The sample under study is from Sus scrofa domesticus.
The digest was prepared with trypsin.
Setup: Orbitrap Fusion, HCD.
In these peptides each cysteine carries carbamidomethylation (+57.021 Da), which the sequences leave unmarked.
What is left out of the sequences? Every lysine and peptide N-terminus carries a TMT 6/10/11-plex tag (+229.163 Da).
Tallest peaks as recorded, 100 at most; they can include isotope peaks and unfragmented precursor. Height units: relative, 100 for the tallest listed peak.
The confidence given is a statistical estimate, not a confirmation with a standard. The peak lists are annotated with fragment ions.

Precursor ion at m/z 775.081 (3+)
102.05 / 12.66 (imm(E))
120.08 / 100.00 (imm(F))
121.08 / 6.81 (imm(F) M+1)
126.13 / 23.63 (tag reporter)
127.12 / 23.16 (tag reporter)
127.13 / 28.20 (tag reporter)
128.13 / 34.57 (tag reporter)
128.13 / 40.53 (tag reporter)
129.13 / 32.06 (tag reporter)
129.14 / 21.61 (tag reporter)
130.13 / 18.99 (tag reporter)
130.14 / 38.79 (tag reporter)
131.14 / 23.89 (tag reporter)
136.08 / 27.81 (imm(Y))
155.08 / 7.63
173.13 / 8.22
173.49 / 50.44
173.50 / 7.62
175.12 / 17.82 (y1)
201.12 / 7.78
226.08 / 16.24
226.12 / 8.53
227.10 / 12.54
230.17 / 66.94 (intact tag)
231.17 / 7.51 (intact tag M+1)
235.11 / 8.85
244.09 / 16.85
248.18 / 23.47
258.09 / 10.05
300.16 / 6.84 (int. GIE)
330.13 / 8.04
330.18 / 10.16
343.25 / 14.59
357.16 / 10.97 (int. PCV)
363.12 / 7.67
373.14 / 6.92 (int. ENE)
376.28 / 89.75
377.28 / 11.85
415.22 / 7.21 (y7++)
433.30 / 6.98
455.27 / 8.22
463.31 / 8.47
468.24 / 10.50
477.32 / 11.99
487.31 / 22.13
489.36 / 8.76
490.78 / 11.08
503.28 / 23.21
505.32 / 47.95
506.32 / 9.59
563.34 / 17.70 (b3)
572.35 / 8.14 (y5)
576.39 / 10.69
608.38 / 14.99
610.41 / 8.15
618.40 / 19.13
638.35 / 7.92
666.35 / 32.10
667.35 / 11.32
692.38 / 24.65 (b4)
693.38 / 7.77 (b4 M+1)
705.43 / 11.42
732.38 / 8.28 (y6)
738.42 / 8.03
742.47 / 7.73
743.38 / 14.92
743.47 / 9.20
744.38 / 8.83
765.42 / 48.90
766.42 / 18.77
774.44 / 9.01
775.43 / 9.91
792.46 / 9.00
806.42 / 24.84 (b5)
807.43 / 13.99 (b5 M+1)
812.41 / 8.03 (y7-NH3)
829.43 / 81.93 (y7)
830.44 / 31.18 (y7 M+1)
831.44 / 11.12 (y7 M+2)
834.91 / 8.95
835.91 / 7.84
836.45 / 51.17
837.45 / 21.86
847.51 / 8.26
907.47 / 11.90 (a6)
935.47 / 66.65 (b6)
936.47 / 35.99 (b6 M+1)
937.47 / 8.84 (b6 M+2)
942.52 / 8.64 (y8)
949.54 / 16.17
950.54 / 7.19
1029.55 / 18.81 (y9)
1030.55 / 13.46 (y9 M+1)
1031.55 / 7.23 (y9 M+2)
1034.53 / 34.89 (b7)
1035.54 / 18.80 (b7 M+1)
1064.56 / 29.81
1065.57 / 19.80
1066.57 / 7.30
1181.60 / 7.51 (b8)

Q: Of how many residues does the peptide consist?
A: It contains 18 residues.

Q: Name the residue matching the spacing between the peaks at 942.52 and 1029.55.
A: The residue matching the gap of 87.03 is serine (S), residue mass 87.03.

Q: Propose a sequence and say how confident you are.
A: YGIENEVFLSLPCVLNAR
Confidence in the match: 99%
Other candidates: none close

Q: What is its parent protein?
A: L-lactate dehydrogenase B chain (LDHB, P00336), residues 282 to 299; number of other genes with the same peptide: 4.

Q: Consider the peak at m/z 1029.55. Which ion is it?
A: The ion observed at m/z 1029.55 is y9. It represents the last 9 residues (SLPCVLNAR), charge 1+.